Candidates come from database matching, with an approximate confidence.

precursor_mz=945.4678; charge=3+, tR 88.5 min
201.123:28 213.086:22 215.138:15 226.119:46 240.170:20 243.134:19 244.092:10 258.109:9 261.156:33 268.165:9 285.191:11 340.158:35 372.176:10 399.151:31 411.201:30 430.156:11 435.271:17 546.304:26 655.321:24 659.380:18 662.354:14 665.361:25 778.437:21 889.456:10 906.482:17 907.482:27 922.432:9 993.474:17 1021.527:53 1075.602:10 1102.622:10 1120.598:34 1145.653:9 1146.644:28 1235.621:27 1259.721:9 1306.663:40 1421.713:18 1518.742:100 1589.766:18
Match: K(carb)LTFEPFPQNAPDADVNELTELFR
Estimated confidence: about even, 50%
Other possibilities: (carb)-KLTFEPFPQNAPDADVNELTELFR - less likely, 35%
The doubt is over which residue is modified.
From protein: DUF4773 domain-containing protein (DPMN_036378, A0A9D4RLE8)
Location: 235-258
Neutral mass: 2833.382 Da
Labelled peaks under the best match:
435.271  y3
665.361  y5
778.437  y6
907.482  y7
1021.527  y8
1120.598  y9
1235.621  y10
1306.663  y11
1421.713  y12
1518.742  y13
1589.766  y14
285.191  b2
662.354  b5
906.482  b7
546.304  y4-18
268.165  b2-17
889.456  b7-17
213.086  internal PD
215.138  internal LT
226.119  internal PQ
243.134  internal EL
244.092  internal NE
340.158  internal PQN
399.151  internal PDAD
411.201  internal PQNA
655.321  internal PFPQNA

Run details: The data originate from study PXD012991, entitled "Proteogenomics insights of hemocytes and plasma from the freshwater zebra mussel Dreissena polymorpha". The sample is from Dreissena polymorpha. The proteins underwent trypsin digestion. Acquired on Q Exactive.